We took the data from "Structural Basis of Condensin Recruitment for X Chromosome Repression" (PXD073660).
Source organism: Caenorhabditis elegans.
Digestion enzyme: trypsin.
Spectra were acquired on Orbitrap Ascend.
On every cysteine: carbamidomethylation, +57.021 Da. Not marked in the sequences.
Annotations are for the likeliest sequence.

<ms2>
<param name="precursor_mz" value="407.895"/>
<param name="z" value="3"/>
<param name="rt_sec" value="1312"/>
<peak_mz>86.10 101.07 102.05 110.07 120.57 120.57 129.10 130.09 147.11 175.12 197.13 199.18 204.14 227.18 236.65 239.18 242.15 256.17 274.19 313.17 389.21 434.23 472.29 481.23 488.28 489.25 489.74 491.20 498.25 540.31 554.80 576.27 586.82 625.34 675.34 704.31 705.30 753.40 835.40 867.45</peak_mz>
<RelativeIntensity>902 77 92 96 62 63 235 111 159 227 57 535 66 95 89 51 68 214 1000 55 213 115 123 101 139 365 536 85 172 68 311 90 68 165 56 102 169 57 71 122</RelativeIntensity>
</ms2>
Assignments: 175.12 (y(1) +R), 274.19 (y(2) +V), 389.21 (y(3) +N[+0.9840]), 488.28 (y(4) +V), 625.34 (y(5) +H), 313.17 (y(5)^2), 753.40 (y(6) +Q), 867.45 (y(7) +N), 434.23 (y(7)^2), 498.25 (y(8)^2 +Q), 554.80 (y(9)^2 +L), 227.18 (b(2) +LL), 489.74 (y(8)-NH3^2), 199.18 (a(2)), 242.15 (internal-LQ), 86.10 (imm(L/I)), 101.07 (imm(Q)), 110.07 (imm(H))
First choice: LLQNQHVN[+0.9840]VR (firm)
Formula: C52H88N18O16
Monoisotopic mass: 1220.6626 Da
Matched intensity: 66%
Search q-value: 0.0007